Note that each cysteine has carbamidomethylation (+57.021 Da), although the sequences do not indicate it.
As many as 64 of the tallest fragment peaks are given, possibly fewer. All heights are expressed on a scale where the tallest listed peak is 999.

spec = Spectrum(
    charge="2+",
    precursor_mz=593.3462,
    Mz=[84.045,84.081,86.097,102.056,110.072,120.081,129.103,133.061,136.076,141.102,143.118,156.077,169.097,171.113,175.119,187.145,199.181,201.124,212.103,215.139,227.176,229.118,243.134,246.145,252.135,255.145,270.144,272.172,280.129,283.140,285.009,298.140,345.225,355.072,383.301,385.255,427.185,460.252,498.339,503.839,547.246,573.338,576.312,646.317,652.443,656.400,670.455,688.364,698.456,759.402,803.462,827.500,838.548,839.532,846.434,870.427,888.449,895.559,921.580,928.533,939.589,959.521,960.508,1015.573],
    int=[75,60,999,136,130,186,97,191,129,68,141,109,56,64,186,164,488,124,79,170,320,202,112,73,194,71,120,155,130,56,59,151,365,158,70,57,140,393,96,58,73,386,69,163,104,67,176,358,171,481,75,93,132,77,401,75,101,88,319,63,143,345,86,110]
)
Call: ILLSLVNEER
Confidence in the match: 0.99
PTMs: none | Formula: C52H92N14O17 | Monoisotopic mass: 1184.6765 Da | Precursor mass error: +1.1 ppm | Intensity explained: 34% | Cleavages seen: 6 of 9 | Source protein: Mannosyl-oligosaccharide glucosidase (SMACR_02453, A0A8S8ZVH8) | Location: 717-726 | Taxon: Sordaria macrospora | Residues the ladder does not order: N7-E9
Fragment ions: 84.045 = Imm-E-H2O | 86.097 = Imm-L/I | 102.056 = Imm-E | 175.119 = y1 | 199.181 = a2 | 227.176 = b2 | 547.246 = y4 | 646.317 = y5 | 759.402 = y6 | 846.434 = y7 | 959.521 = y8

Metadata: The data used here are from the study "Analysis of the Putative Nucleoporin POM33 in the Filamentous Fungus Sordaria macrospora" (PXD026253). Source species: Sordaria macrospora. Experimental condition: material: mycelium; medium: biomalt maize medium (BMM), liquid; time: 3 days growth; extract: anti-TagRFP-T pulldown, in-gel tryptic digest. The enzyme used for digestion was trypsin. Spectra from Q Exactive HF. Multiply charged fragments may be listed at their singly charged m/z, since the data were charge-deconvoluted.